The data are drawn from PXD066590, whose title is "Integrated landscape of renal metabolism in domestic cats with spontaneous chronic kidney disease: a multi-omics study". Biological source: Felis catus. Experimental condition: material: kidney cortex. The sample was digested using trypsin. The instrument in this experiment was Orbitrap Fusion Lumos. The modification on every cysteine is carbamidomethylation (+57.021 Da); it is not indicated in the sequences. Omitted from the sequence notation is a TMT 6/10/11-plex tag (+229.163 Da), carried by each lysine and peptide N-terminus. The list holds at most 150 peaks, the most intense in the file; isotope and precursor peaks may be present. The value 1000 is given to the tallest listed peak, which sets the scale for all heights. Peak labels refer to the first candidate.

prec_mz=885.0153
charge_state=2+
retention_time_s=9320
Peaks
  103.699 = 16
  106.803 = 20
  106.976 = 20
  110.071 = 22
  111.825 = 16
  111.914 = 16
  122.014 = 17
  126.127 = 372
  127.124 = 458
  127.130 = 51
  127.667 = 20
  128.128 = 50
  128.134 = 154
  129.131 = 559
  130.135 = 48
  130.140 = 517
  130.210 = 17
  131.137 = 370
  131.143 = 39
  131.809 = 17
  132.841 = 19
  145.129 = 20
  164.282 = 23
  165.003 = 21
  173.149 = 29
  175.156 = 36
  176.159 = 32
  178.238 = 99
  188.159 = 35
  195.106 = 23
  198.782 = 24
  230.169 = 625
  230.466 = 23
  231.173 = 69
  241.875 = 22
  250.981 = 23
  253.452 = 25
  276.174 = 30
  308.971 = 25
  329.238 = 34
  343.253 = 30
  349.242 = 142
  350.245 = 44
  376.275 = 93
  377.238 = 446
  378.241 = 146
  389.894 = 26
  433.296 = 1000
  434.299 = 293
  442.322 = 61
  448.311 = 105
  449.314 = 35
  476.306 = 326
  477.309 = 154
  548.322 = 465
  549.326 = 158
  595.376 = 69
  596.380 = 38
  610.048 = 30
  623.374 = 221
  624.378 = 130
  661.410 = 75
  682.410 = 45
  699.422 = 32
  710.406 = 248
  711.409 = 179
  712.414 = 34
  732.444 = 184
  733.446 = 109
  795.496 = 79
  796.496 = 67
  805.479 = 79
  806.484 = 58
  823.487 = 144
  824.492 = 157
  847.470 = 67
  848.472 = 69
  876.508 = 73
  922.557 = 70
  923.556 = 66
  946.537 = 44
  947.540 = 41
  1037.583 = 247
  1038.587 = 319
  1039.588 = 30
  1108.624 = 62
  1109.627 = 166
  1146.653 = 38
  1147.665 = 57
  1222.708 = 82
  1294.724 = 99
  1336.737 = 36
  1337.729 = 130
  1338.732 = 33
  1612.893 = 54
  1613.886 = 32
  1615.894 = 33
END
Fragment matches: 126.13 tag reporter | 127.12 tag reporter | 127.13 tag reporter | 128.13 tag reporter | 128.13 tag reporter | 129.13 tag reporter | 130.14 tag reporter | 130.14 tag reporter | 131.14 tag reporter | 131.14 tag reporter | 230.17 whole tag | 231.17 whole tag M+1 | 349.24 a1 | 350.25 a1 M+1 | 376.28 y1 | 377.24 b1 | 378.24 b1 M+1 | 433.30 y2 | 434.30 y2 M+1 | 448.31 a2 | 449.31 a2 M+1 | 476.31 b2 | 477.31 b2 M+1 | 548.32 y3 | 549.33 y3 M+1 | 595.38 a3 | 596.38 a3 M+1 | 623.37 b3 | 624.38 b3 M+1 | 661.41 y4 | 682.41 a4 | 710.41 b4 | 711.41 b4 M+1 | 712.41 b4 M+2 | 732.44 y5 | 733.45 y5 M+1 | 795.50 a5 | 796.50 a5 M+1 | 805.48 b5-H2O | 806.48 b5-H2O M+1 | 823.49 b5 | 847.47 y6 | 848.47 y6 M+1 | 876.51 parent-NH3²⁺ | 922.56 b6 | 923.56 b6 M+1 | 946.54 y7 | 947.54 y7 M+1 | 1037.58 b7 | 1038.59 b7 M+1 | 1039.59 b7 M+2 | 1108.62 b8 | 1146.65 y9 | 1336.74 b10
Possible identities:
1. FVFSLVDAIN[+0.9840]GK (prob. 99%)
Modifications: deamidation on N10
Formula: C78[13C]8H135N15[15N]2O22
Theoretical neutral mass: 1768.0177 Da
Precursor error: -0.9 ppm
Explained intensity: 85%
Bonds covered: 11 of 11
Protein match: Malate dehydrogenase, mitochondrial (MDH2, K0J107)
Residues: 258-269
Protein's organism: Felis catus